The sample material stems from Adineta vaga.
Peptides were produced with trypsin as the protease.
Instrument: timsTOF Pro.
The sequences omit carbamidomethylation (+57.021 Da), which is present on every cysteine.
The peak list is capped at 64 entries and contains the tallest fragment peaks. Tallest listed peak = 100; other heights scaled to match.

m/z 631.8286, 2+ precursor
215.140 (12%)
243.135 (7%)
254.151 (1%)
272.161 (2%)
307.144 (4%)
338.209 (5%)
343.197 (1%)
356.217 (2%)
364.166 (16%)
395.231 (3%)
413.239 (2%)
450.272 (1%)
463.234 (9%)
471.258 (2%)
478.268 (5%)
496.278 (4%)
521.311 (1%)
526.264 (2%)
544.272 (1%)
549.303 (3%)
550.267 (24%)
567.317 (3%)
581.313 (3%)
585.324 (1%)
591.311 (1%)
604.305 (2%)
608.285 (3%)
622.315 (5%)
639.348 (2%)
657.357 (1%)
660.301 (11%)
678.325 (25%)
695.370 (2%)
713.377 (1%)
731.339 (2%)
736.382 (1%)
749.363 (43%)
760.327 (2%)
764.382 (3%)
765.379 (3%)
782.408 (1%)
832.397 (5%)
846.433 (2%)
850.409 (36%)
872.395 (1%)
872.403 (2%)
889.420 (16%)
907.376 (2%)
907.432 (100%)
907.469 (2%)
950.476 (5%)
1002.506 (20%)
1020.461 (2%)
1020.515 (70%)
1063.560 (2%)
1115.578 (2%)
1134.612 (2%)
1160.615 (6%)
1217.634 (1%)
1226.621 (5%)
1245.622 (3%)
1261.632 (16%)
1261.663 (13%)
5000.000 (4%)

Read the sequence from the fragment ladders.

The precursor's neutral mass is 1261.643 Da, given m/z 631.8286 and charge 2+.

Here is the y series, read from the C-terminus and starting from water plus a proton (19.018):
y2 307.144: +288.126 = a gap (could be C(+57.02) + K, in either order)
y3 364.166: +57.022 = G
y4 463.234: +99.068 = V
y5 550.267: +87.033 = S
y6 678.325: +128.058 = Q
y7 749.363: +71.038 = A
y8 850.409: +101.046 = T
y9 907.432: +57.023 = G
y10 1020.515: +113.083 = L/I
Last y ion to MH+: 242.13 = a gap (could be E + L/I, or K + N, in either order)

b ladder, starting at 1.007 for a proton, read from the N-terminus:
b2 243.135: +242.128 = a gap (could be E + L/I, or K + N, in either order)
b3 356.217: +113.082 = L/I
b4 413.239: +57.022 = G
b6 585.324: +172.085 = a gap (could be A + T, in either order)
b7 713.377: +128.053 = Q

Sequence with mass gaps: {242.128}LGTAQSVG{288.126}. Mass does not tell L from I, so L stands for either.

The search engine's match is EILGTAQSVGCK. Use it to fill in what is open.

242.128 = EI (calculated 242.127)
288.126 = C[+57.0215]K (calculated 288.126)
Total: 1261.634 Da calculated, 1261.643 Da from the precursor.

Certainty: very strong, 99%
Annotated peaks:
307.14,y2 +CK
364.17,y3 +G
463.23,y4 +V
550.27,y5 +S
678.33,y6 +Q
749.36,y7 +A
850.41,y8 +T
907.43,y9 +G
1020.52,y10 +L
243.14,b2 +EI
356.22,b3 +L
413.24,b4 +G
585.32,b6 +TA
713.38,b7 +Q
832.40,y8-H2O
889.42,y9-H2O
1002.51,y10-H2O
338.21,b3-H2O
395.23,b4-H2O
496.28,b5-H2O
567.32,b6-H2O
695.37,b7-H2O
782.41,b8-H2O
215.14,a2
254.15,LGT-H2O internal
272.16,LGT internal
343.20,LGTA internal
Further peaks fit a co-eluting peptide: TPLVDKPFGCK [z=2] - y5 608.29, y6 736.38, y8 950.48, y9 1063.56, y10 1160.62